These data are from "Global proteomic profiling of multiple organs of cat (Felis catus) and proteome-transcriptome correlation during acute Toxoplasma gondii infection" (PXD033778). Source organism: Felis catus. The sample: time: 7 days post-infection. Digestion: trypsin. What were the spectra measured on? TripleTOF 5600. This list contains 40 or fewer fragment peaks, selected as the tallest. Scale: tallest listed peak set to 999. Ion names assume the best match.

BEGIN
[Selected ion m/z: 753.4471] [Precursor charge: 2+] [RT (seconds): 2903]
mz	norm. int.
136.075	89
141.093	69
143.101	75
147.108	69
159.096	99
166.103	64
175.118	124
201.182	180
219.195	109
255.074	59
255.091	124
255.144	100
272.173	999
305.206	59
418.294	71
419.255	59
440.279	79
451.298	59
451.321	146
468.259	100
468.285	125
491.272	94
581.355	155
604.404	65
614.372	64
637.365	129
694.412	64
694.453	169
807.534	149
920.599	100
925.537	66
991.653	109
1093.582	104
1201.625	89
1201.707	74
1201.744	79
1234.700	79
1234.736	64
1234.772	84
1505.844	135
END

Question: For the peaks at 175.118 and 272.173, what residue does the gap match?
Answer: The peaks are 97.055 apart, matching proline (P) with residue mass 97.053.

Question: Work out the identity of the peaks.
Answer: {"Y immonium": 136.075, "y1": 175.118, "y2-NH3": 255.144, "y2": 272.173, "a1": 440.279, "b1": 468.285, "b2": 581.355, "b3": 694.453, "b4": 807.534, "b5": 920.599, "y9": 925.537, "b6": 991.653, "b9": 1234.736}

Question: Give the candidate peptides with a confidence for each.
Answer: [+304.2054]-YLLLLAAGDPR
Estimated confidence: 0.99

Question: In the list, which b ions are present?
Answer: b1, b2, b3, b4, b5, b6 and b9.

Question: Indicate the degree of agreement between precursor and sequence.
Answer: The computed m/z is 753.4533; the error is therefore -8.2 ppm.